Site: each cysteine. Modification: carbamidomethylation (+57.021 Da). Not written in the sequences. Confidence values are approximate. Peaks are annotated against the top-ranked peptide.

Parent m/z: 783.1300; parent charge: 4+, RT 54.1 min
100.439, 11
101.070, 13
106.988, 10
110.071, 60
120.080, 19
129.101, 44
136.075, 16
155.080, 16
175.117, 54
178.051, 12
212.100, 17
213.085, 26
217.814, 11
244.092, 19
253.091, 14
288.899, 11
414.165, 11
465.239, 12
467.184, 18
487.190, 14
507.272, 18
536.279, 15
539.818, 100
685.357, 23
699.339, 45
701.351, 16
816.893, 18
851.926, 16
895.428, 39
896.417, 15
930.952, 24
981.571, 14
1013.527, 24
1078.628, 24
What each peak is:
Imm-Q 101.070
Imm-H 110.071
Imm-F 120.080
Imm-Y 136.075
y1 175.117
int. PD 213.085
int. NE 244.092
int. HD 253.091
b4 465.239
int. HDAY 487.190
y8^2 507.272
b5 536.279
y11^2 685.357
b6 699.339
y14^2 851.926
y15^2 895.428
y16^2 930.952
y8 1013.527
Leading candidate: VLHDAYPDINEASAFDQIDKAPEERQR via the M+2 peak
Match probability: 90%
Modifications: none; Elemental formula: C135H207N39O47; Monoisotopic mass: 3126.5007 Da; Bonds covered: 9 of 26; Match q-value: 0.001; Order not fixed by the main ion series: V1-D4, P7-E11, A14-D16, Q17-D19, K20-Q26

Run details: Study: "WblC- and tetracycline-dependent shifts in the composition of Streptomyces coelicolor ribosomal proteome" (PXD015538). Species: Streptomyces coelicolor A3(2). The sample was digested using trypsin. Mass spectrometer: Q Exactive. Fragmentation method: HCD.